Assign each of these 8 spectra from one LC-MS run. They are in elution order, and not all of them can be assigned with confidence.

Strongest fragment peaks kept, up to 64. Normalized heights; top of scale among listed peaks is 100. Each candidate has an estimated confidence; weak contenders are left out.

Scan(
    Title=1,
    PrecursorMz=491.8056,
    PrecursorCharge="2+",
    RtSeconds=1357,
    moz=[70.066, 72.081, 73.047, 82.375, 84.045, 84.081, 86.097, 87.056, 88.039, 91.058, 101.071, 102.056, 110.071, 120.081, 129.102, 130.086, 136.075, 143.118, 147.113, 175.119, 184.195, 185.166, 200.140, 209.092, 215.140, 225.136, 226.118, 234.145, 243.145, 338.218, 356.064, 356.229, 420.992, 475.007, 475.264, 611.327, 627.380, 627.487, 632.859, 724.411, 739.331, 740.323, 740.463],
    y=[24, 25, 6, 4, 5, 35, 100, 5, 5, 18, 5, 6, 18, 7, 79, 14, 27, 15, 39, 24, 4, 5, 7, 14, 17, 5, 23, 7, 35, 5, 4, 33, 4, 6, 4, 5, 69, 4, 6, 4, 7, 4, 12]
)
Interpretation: NKIPVGNLK
P(correct): 60%
What each peak is: Imm-P (70.066), Imm-V (72.081), Imm-K-NH3 (84.081), Imm-L/I (86.097), a(1) (87.056), y(1)-H2O (129.102), y(1)-NH3 (130.086), y(1) (147.113), b(2)-H2O (225.136), b(2)-NH3 (226.118), b(2) (243.145), b(3)-H2O (338.218), b(3) (356.229), y(6) (627.380), y(7) (740.463)

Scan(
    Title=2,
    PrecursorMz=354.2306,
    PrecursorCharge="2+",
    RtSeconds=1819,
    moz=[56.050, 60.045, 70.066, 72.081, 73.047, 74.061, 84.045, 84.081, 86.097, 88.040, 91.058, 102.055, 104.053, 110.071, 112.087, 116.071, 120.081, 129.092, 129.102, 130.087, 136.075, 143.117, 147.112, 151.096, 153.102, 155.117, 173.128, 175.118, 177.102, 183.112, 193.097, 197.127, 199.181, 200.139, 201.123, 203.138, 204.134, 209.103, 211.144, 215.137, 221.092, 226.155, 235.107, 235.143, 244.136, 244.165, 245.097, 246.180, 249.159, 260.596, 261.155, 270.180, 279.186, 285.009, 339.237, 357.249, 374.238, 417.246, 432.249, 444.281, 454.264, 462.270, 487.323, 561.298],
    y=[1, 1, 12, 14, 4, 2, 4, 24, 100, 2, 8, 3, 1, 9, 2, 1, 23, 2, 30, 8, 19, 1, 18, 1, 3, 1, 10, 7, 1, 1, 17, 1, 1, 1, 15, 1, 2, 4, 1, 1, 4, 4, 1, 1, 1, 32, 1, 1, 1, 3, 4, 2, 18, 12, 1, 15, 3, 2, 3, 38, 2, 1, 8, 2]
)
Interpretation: no confident match

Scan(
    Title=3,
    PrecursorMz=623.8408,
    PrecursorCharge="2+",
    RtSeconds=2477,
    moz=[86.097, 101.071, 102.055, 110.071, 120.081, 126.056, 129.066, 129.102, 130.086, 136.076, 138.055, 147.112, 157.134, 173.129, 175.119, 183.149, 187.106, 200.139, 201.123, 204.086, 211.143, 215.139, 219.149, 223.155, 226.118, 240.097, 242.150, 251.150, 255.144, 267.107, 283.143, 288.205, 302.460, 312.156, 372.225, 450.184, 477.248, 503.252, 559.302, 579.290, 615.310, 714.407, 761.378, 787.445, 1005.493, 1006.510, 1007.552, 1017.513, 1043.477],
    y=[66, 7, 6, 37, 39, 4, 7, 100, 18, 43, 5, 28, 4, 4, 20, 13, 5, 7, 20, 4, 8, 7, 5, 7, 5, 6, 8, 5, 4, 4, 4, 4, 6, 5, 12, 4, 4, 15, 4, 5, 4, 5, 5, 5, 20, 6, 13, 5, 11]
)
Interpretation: no reliable match

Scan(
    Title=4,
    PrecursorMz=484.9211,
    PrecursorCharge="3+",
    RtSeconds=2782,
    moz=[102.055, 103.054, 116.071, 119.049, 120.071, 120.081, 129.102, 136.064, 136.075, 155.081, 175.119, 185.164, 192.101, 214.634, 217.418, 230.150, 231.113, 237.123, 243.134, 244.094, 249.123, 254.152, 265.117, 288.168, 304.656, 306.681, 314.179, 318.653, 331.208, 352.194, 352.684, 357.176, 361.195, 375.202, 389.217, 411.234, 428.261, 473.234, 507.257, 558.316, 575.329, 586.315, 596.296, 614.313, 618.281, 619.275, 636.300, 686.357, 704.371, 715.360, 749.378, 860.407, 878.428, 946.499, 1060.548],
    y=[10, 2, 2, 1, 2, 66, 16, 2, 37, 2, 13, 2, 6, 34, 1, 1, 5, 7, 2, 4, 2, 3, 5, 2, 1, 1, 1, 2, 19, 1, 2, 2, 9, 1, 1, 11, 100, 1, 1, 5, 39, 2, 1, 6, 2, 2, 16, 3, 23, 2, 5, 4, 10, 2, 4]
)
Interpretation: no confident match

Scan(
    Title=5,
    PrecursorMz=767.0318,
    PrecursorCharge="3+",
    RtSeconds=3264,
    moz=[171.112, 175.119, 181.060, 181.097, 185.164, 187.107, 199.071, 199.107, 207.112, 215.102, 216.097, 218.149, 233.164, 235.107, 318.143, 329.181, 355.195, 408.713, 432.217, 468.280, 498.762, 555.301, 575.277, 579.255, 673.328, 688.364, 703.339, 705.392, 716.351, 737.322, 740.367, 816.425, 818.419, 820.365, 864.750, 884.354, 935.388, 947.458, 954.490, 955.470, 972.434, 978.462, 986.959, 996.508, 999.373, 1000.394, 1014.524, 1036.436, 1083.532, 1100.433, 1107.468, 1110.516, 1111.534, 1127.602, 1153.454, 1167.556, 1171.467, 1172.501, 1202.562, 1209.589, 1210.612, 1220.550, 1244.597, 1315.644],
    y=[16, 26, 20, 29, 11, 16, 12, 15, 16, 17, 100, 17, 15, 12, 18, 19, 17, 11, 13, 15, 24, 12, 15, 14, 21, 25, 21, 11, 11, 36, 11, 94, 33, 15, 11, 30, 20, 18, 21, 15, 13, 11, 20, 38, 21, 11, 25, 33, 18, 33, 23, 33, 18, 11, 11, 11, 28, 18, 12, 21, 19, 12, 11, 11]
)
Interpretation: unidentified
Part of the spectrum fits: IPSAVGYQPTLATDM[+15.9949]GTM[+15.9949]QER, 3+, precursor 766.70. Ions: y(1) (175.119), y(3) (432.217), b(5) (468.280), y(4) (579.255), b(7) (688.364), y(6) (737.322), b(8) (816.425), y(7) (884.354), b(10) (1014.524), y(9) (1100.433), b(11) (1127.602), y(10) (1171.467)

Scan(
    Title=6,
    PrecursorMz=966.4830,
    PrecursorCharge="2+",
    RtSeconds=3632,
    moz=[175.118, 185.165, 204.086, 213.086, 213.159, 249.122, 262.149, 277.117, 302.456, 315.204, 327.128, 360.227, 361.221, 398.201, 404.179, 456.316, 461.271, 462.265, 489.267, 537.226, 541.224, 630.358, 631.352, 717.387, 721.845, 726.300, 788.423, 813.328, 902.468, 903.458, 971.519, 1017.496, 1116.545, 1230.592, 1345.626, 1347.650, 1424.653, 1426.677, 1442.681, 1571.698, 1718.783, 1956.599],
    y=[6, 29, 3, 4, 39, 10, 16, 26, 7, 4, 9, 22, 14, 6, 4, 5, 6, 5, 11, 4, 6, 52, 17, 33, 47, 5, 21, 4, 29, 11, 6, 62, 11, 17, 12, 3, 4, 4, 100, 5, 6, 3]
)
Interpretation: no peptide assigned
Part of the spectrum fits: LVFEPDNVDNASPATVSR, 2+, precursor 965.98. Ions: y(1) (175.118), b(2) (213.159), y(2) (262.149), b(3) (360.227), y(3) (361.221), y(4) (462.265), b(4) (489.267), y(6) (630.358), y(7) (717.387), y(8) (788.423), y(9) (902.468), y(10) (1017.496), y(13) (1345.626), y(14) (1442.681)

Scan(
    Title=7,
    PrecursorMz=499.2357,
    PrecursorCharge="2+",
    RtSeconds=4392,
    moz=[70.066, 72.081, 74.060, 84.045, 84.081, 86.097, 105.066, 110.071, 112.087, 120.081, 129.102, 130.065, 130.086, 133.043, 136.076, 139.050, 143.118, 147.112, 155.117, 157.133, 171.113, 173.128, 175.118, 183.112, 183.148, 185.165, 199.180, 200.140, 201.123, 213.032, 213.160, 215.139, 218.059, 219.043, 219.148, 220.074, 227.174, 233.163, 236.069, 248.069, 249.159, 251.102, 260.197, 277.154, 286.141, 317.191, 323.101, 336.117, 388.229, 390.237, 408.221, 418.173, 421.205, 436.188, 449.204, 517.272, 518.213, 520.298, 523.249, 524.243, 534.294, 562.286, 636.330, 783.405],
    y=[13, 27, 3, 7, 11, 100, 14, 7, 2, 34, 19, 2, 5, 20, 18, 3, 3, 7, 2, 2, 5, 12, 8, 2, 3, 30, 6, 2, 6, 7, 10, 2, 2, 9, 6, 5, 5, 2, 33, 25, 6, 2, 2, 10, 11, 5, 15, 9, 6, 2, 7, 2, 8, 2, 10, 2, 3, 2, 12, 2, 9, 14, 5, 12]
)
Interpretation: AVDYC[+57.0215]LEK
P(correct): 35%
What each peak is: Imm-V (72.081), Imm-E-H2O (84.045), Imm-K-NH3 (84.081), Imm-L/I (86.097), y(1)-H2O (129.102), y(1)-NH3 (130.086), Imm-C(cam) (133.043), Imm-Y (136.076), a(2) (143.118), y(1) (147.112), b(2) (171.113), b(3) (286.141), a(4) (421.205), b(4) (449.204)

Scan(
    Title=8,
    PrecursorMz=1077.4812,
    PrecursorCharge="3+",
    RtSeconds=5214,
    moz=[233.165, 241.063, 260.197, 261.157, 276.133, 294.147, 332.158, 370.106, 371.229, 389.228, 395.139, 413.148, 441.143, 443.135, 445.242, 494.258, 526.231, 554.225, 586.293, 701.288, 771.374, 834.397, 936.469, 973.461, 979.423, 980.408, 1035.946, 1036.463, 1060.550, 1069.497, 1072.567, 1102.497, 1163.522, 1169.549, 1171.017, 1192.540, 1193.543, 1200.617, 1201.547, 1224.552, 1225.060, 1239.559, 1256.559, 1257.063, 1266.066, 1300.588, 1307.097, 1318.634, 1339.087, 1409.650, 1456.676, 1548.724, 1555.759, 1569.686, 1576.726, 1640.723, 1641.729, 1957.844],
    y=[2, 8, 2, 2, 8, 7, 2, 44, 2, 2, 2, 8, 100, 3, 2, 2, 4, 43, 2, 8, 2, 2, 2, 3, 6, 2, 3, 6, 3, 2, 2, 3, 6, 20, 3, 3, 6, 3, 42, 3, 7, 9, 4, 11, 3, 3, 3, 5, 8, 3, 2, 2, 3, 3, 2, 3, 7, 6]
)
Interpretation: unknown

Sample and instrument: The sample is from Nasonia vitripennis. Protein digestion was performed with trypsin. The peptides were measured on Q Exactive HF.